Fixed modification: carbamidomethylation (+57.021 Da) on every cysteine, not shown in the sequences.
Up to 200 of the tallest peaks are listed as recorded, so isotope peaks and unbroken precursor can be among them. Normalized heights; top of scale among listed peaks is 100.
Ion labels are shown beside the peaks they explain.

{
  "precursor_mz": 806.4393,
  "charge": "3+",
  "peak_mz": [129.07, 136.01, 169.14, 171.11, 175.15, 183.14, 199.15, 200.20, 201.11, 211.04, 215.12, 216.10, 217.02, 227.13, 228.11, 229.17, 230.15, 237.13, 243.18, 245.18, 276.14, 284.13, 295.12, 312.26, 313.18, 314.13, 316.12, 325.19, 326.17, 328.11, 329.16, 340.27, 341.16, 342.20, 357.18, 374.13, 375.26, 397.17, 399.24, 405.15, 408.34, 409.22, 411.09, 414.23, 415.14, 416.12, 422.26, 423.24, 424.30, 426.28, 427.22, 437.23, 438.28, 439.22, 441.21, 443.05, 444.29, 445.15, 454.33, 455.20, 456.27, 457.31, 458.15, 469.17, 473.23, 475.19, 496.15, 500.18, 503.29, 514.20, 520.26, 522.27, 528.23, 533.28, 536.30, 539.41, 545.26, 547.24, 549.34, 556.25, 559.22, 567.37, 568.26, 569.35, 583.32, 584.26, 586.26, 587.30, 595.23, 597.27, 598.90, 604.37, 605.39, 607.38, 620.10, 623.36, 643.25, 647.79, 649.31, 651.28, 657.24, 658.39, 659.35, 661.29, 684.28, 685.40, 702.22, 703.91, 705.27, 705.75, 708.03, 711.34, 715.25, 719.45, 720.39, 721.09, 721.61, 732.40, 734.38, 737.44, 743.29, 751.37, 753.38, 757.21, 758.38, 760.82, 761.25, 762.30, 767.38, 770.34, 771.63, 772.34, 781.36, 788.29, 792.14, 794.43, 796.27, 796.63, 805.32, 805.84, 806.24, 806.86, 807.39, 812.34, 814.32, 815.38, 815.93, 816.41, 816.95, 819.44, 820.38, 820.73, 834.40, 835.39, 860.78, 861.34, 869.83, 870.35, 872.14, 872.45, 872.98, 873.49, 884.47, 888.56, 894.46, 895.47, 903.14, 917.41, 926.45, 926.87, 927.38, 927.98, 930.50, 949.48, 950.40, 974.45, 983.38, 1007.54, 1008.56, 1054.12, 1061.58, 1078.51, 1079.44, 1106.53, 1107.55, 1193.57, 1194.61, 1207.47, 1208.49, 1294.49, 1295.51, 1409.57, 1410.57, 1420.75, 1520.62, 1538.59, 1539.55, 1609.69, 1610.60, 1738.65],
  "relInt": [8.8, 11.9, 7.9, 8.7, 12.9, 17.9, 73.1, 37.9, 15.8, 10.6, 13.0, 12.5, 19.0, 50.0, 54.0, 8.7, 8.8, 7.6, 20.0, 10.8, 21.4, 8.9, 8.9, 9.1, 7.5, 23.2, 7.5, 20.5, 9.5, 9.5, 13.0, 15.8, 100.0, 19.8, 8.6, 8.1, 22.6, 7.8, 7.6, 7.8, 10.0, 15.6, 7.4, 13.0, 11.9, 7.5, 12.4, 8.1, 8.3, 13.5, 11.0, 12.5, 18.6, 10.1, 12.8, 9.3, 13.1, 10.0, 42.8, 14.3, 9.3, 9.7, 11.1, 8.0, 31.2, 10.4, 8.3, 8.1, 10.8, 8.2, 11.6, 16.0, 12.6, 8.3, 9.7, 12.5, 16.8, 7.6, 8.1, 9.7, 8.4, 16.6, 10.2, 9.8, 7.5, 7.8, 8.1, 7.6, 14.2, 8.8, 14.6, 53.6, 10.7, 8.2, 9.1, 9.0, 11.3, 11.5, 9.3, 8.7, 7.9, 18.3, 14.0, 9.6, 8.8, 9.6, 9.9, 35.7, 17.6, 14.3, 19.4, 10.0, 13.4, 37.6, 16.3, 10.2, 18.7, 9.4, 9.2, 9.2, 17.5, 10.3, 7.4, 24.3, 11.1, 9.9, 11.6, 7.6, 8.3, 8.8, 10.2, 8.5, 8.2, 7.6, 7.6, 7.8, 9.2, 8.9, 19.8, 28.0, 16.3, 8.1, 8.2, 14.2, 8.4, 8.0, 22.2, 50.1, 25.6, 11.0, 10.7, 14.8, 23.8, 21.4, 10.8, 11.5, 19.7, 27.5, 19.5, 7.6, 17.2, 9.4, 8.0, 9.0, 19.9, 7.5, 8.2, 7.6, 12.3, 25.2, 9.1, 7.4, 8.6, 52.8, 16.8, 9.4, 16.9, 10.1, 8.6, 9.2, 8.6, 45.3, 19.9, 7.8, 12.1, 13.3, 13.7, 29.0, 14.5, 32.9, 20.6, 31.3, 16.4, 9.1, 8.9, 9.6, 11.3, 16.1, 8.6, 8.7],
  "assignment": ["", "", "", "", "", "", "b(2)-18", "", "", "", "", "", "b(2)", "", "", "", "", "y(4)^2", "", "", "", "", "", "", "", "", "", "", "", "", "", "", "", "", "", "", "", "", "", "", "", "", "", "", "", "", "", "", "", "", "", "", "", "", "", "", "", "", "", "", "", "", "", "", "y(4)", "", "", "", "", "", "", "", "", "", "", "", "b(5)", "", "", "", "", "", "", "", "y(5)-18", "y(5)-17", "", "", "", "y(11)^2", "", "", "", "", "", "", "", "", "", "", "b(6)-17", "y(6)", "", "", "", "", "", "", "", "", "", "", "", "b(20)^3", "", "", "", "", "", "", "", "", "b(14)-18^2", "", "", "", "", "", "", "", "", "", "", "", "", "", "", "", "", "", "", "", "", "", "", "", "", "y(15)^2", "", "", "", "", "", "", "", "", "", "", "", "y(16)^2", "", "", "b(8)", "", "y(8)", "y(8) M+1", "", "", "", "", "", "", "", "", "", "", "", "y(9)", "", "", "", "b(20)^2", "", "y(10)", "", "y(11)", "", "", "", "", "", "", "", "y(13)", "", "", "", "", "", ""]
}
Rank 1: TDTNIELPINLSVIHVGKPNDK, 0.99
PTMs: none; Calculated monoisotopic mass: 2416.2962 Da; Precursor mass error: -0.0 ppm; Explained intensity: 14%; Bonds covered: 13 of 21; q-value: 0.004; Stretches of unproven order: T1-D2, T3-I5, N10-L11, H15-V16, G17-K18, P19-N20, D21-K22

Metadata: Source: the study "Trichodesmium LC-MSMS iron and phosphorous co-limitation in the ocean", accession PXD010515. Sample: Trichodesmium erythraeum IMS101. Sample conditions: strain: IMS101. Digestion of the proteins employed trypsin. Acquired on Orbitrap Fusion. MS2 resolution: low (0.5 m/z tolerance).